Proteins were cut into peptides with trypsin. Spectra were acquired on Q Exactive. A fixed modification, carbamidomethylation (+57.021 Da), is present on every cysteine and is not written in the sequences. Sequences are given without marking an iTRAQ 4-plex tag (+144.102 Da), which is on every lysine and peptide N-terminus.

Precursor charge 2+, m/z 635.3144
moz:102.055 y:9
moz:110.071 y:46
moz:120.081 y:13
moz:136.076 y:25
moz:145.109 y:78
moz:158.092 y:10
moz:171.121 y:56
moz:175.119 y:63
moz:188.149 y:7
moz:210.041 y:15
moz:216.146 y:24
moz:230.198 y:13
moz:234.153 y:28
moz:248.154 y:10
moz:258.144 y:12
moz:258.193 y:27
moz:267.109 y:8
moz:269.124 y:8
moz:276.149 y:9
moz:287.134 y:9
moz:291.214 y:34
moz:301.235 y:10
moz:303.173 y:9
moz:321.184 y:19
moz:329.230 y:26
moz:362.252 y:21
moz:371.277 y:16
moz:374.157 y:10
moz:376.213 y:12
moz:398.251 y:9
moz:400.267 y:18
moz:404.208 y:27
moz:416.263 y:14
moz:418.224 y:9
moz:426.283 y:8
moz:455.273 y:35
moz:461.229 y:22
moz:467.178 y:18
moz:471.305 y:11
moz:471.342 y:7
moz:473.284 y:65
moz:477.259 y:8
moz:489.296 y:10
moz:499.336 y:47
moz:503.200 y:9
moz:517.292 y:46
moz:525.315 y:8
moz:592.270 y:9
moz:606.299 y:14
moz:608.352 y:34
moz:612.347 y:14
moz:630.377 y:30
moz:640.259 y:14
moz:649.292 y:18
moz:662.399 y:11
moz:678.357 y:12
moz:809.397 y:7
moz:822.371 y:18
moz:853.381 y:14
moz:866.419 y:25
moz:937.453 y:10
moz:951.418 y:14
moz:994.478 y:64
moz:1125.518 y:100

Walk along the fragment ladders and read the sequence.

Charge 2+ and m/z 635.3144 put the neutral mass of the precursor at 1268.614 Da.

y series, C-terminal end first, starting from the mass of water plus a proton (19.018):
y1 175.119: +156.101 = R
y? 678.357: +503.238 = a stretch that the mass alone does not identify
y? 809.397: +131.040 = M
y? 866.419: +57.022 = G
y? 937.453: +71.034 = A
y? 994.478: +57.025 = G
MH+ exceeds the last y ion by 275.14, corresponding to M with the terminal +144.10

b-ion series, N-terminus onward, starting at 1.007 (a proton):
b1 276.149: +275.142 = M with the terminal +144.10
b? 404.208: +128.059 = maybe Q, or A + G; order not shown
b? 461.229: +57.021 = G
b? 592.270: +131.041 = M
b? 649.292: +57.022 = G
b? 853.381: +204.089 = maybe F + G; order not shown
Beyond the last b ion, up to the whole peptide (MH+, less water): 398.23 = a stretch that the mass alone does not identify

Given the precursor mass, the b ion at 853.381 and the y ion at 175.119 break bonds that are 242.13 apart: maybe E + L/I; order not shown

These steps get as far as MGAGMG[204.089][242.13]R, leaving the gaps open.

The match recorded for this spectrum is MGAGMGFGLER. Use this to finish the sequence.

- FG: calculated 204.090, observed 204.089
- LE: calculated 242.127, observed 242.13
The peptide's calculated mass is 1268.613 Da.

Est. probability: 0.99
Fragment ions: immonium E at 102.055; immonium F at 120.081; intact tag at 145.109; y1-NH3 at 158.092; y1 at 175.119; a1 at 248.154; b1 at 276.149; y2-NH3 at 287.134; a3 at 376.213; b3 at 404.208; b4 at 461.229; b5 at 592.270; b6 at 649.292; y6 at 678.357; y7 at 809.397; b8 at 853.381; y8 at 866.419; y9 at 937.453; y10 at 994.478